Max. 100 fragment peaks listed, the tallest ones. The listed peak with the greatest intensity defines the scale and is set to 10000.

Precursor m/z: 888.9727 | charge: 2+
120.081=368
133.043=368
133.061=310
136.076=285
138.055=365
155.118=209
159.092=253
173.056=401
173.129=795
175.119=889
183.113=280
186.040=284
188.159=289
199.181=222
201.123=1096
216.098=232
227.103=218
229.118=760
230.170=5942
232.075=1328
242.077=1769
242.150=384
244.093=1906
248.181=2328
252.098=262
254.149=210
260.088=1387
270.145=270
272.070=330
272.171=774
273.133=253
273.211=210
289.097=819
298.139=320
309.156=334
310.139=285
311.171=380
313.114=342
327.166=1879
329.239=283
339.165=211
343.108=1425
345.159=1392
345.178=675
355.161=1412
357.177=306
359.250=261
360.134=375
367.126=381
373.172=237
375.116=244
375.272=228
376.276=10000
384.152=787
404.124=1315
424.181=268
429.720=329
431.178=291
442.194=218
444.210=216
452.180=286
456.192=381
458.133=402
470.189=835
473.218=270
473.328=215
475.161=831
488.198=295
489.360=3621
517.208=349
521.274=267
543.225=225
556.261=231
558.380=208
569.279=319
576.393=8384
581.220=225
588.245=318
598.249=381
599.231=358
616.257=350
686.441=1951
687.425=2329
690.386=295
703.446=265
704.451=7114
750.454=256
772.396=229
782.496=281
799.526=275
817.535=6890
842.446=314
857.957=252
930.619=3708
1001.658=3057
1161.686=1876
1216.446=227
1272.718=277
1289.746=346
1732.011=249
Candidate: GDSIDQC(cam)ALIQSIK(tmt)
How sure: 0.99
Chemical formula: C72[13C]4H130N19[15N]O26S
Error: +1.0 ppm
Intensity explained: 78%
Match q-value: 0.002
Source protein: Collagen alpha-3(VI) chain (COL6A3, P12111)
Position in protein: 2371-2384
Organism: Homo sapiens
Observed mass: 1775.931 Da
Stretches of unproven order: G1-D2
What each peak is: y1 = 376.28, y3 = 576.39, y4 = 704.45, y5 = 817.54, tag ion = 230.17, y6 = 930.62, y2 = 489.36, y7 = 1001.66, y4-NH3 = 687.43, y4-H2O = 686.44, int DQ = 244.09, y8 = 1161.69, b3-H2O = 242.08, b4-H2O = 355.16, int C(cam)AL = 345.16, b3 = 260.09, int C(cam)A = 232.08, int DQC(cam) = 404.12, int SI = 201.12, b5-H2O = 470.19, int DQC(cam)A = 475.16, int QC(cam) = 289.10, int SI-CO = 173.13, int ID = 229.12, a4 = 345.18, b2 = 173.06, int IQ = 242.15, b6-H2O = 598.25, int QC(cam)A = 360.13, Imm-C(cam) = 133.04, b6-NH3 = 599.23, b6 = 616.26, int IDQC(cam) = 517.21, y9 = 1289.75, int IDQ = 357.18, b5 = 488.20, int DSID = 431.18, int SI-H2O = 183.11, y9-NH3 = 1272.72, y5-H2O = 799.53, int QC(cam)AL = 473.22, y1-NH3 = 359.25, b4 = 373.17, int QS = 216.10, int SIDQ = 444.21, y3-H2O = 558.38

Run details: Derived from Homo sapiens. Digested with trypsin. The instrument was Q Exactive, and the fragmentation method was HCD.